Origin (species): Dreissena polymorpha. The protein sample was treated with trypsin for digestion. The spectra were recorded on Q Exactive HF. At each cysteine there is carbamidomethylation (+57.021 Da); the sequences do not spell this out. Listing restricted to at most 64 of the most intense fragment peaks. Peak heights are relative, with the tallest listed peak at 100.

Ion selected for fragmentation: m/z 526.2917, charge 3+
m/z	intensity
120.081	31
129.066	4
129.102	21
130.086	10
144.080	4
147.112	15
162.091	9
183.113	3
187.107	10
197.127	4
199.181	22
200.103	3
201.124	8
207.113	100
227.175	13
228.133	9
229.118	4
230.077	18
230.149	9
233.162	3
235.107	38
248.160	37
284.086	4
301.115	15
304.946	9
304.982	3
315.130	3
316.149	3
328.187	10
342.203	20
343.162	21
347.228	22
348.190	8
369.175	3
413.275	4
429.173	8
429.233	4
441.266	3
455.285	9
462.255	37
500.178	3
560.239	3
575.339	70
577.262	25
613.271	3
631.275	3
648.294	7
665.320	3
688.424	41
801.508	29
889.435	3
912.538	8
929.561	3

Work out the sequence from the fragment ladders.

At charge 3+, a precursor m/z of 526.2917 gives a neutral mass of 1575.853 Da.

For the y series, read from the C-terminus and start from water plus a proton (19.018):
y1 147.112: +128.094 = K
y2 248.160: +101.048 = T
y3 347.228: +99.068 = V
y4 462.255: +115.027 = D
y5 575.339: +113.084 = L/I
y6 688.424: +113.085 = L/I
y7 801.508: +113.084 = L/I
y8 929.561: +128.053 = Q
From the final y ion to the whole peptide (MH+): 647.30 = residues not identified by this step

Here is the b series, read from the N-terminus and starting from a proton (1.007):
b2 235.107: +234.100 = a mass that would fit A + Y, or F + S, or H + P
b3 348.190: +113.083 = L/I
b5 577.262: +229.072 = a mass that would fit D + N
b6 648.294: +71.032 = A
b8 889.435: +241.141 = a mass that would fit L/I + Q

Combined: <gap 234.100>L<gap 229.072>AQLLLDVTK. These steps give only the mass of each gap. L stands for leucine or isoleucine, which have the same mass.

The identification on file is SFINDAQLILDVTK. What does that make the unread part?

Gap 234.100 -> SF (234.100)
Gap 229.072 -> ND (229.070)
Its calculated mass is 1575.851 Da, and the precursor gives 1575.853.

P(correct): 99%
Identified fragments:
mz,ion
120.081,imm(F)
129.102,y(1)-H2O
130.086,y(1)-NH3
147.112,y(1)
183.113,internal-VT-H2O
199.181,internal-LI-CO
200.103,internal-AQ
201.124,internal-VT
207.113,a(2)
227.175,internal-LI
228.133,internal-IN
229.118,internal-LD
230.077,internal-ND
230.149,y(2)-H2O
235.107,b(2)
248.160,y(2)
301.115,internal-NDA
315.130,internal-DAQ
316.149,internal-DVT
328.187,internal-LDV
342.203,internal-ILD
343.162,internal-IND
347.228,y(3)
348.190,b(3)
429.173,internal-NDAQ
429.233,internal-LDVT
455.285,internal-LILD
462.255,y(4)
560.239,b(5)-NH3
575.339,y(5)
577.262,b(5)
631.275,b(6)-NH3
648.294,b(6)
688.424,y(6)
801.508,y(7)
889.435,b(8)
912.538,y(8)-NH3
929.561,y(8)